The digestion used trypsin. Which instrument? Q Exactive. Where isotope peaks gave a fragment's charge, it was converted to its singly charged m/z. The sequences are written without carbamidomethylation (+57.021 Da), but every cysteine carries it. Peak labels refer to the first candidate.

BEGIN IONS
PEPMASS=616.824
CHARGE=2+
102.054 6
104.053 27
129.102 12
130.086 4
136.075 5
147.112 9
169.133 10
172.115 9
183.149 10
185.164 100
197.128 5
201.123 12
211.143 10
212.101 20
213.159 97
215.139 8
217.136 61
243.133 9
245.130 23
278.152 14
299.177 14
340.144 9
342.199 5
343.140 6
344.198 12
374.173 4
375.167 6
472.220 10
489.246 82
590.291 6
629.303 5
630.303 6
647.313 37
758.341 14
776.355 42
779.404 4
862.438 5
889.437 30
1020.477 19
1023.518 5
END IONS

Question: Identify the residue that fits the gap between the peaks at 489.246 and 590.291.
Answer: For a gap of 101.045, the match is threonine (T), with residue mass 101.048.

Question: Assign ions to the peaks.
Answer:
- 147.11: y1
- 278.15: y2
- 489.25: y4
- 590.29: y5
- 647.31: y6
- 776.36: y7
- 889.44: y8
- 1020.48: y9
- 213.16: b2
- 344.20: b3
- 129.10: y1-H2O
- 130.09: y1-NH3
- 375.17: y3-NH3
- 472.22: y4-NH3
- 629.30: y6-H2O
- 758.34: y7-H2O
- 185.16: a2
- 212.10: internal-PN
- 215.14: internal-LE-CO
- 217.14: internal-LM-CO
- 243.13: internal-LE
- 245.13: internal-LM
- 343.14: internal-PNM
- 374.17: internal-MLE
- 102.05: imm. E
- 104.05: imm. M

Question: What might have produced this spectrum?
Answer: VLMLEGTPNMK (prob. 99%)